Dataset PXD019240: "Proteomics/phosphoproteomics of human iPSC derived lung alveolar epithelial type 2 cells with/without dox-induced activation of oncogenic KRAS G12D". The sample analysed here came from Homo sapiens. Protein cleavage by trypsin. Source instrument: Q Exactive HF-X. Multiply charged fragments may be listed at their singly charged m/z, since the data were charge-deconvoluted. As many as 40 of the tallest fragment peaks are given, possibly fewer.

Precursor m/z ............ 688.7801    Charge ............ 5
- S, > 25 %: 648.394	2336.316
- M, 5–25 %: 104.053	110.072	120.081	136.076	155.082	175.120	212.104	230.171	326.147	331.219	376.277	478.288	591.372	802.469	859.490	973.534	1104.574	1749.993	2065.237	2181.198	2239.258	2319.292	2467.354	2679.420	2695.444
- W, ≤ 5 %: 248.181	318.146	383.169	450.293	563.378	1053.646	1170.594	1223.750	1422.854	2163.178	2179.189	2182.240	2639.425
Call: [+229.1629]-TFIGPGGNMPGYLRPETAQGIFLNFK[+229.1629]R
Confidence: confident, 99%
Modified residues: a TMT 6/10/11-plex tag on the N-terminus and a TMT 6/10/11-plex tag on K26; Elemental formula: C153[13C]8H249N39[15N]2O40S; Monoisotopic mass: 3438.8640 Da; Precursor error: +0.0 ppm; Explained intensity: 86%; Protein's organism: Homo sapiens; Measured neutral mass: 3438.864 Da
Labelled peaks:
| m/z | ion |
|---|---|
| 104.053 | M immonium |
| 120.081 | F immonium |
| 136.076 | Y immonium |
| 155.082 | int(GP) |
| 175.120 | y1 |
| 212.104 | int(GPG) |
| 230.171 | cleaved tag |
| 318.146 | int(PGY) |
| 326.147 | int(PGGN) |
| 331.219 | b1 |
| 450.293 | a2 |
| 478.288 | b2 |
| 563.378 | a3 |
| 591.372 | b3 |
| 648.394 | b4 |
| 802.469 | b6 |
| 859.490 | b7 |
| 973.534 | b8 |
| 1053.646 | y6 |
| 1104.574 | b9 |
| 1223.750 | y8 |
| 1422.854 | y10 |
| 1749.993 | y13 |
| 2182.240 | y16 |
| 2239.258 | y17 |
| 2319.292 | y18-NH3 |
| 2336.316 | y18 |
| 2467.354 | y19 |
| 2695.444 | y22 |